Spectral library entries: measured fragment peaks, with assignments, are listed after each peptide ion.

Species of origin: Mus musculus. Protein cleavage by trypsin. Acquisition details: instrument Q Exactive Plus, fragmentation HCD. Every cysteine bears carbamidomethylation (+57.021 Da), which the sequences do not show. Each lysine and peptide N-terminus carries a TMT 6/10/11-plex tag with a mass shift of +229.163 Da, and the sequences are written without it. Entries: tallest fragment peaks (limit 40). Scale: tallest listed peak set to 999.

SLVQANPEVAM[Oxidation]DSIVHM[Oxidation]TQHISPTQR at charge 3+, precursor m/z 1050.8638
110.072 398 immonium H
175.119 239 y1
199.108 111 internal PT
227.102 302 internal PE
230.170 192 cleaved tag
317.202 250 b1
326.171 151 internal PEV
402.291 118 a2
430.286 412 b2
470.277 86
484.252 94 y4-NH3
501.277 408 y4
501.358 83 a3
526.284 141
529.354 493 b3
534.797 87
584.331 105
588.309 625 y5
619.849 78
644.330 210 y11-CH4SO++
657.413 512 b4
676.328 114 y11++
693.866 83
701.395 209 y6
728.449 418 b5
793.923 87
814.498 90 a6
838.451 275 y7
842.492 999 b6
859.420 78
966.509 160 y8
1008.198 214
1029.532 259 parent-CH4SO+++
1067.558 292 y9
1068.579 282 b8
1150.596 309 y10-CH4SO
1167.655 196 b9
1238.697 114 b10
1287.654 274 y11-CH4SO
1386.723 142 y12-CH4SO
Confidence: confident, 99%